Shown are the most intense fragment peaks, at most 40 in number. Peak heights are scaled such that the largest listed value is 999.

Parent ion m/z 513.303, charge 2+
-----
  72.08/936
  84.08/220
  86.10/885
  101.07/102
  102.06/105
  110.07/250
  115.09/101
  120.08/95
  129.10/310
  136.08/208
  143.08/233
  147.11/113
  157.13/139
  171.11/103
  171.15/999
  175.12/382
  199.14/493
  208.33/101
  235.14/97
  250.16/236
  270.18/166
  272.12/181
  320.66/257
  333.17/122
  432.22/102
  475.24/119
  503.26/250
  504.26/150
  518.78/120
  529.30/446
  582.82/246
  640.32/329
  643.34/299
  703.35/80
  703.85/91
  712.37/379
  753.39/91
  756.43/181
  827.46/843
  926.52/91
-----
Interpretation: VVAINPVGEK (confidence 0.99)
Mods: none
Calculated mass: 1024.5917 Da
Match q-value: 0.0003
Annotation:
-----
  72.08/936 "immonium V"
  84.08/220 "immonium K-NH3"
  86.10/885 "immonium L/I"
  101.07/102 "?"
  102.06/105 "immonium E"
  110.07/250 "?"
  115.09/101 "?"
  120.08/95 "?"
  129.10/310 "y1-H2O"
  136.08/208 "?"
  143.08/233 "?"
  147.11/113 "y1"
  157.13/139 "?"
  171.11/103 "internal VA"
  171.15/999 "a2"
  175.12/382 "?"
  199.14/493 "b2"
  208.33/101 "?"
  235.14/97 "?"
  250.16/236 "?"
  270.18/166 "b3"
  272.12/181 "?"
  320.66/257 "?"
  333.17/122 "y3"
  432.22/102 "?"
  475.24/119 "?"
  503.26/250 "?"
  504.26/150 "?"
  518.78/120 "?"
  529.30/446 "y5"
  582.82/246 "?"
  640.32/329 "?"
  643.34/299 "y6"
  703.35/80 "?"
  703.85/91 "?"
  712.37/379 "?"
  753.39/91 "?"
  756.43/181 "y7"
  827.46/843 "y8"
  926.52/91 "?"
-----

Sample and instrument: Sample species: Burkholderia sp. H5.7(2011). Experimental condition: strain: SRS-46; genome: SAMN08567954; material: cells; treatment: uranyl nitrate; dose: 1000 µM uranium; time: 1 day; medium: 4 M medium with 0.04% yeast extract. The peptides come from proteins digested with trypsin. The mass spectrometer used for acquisition was Q Exactive.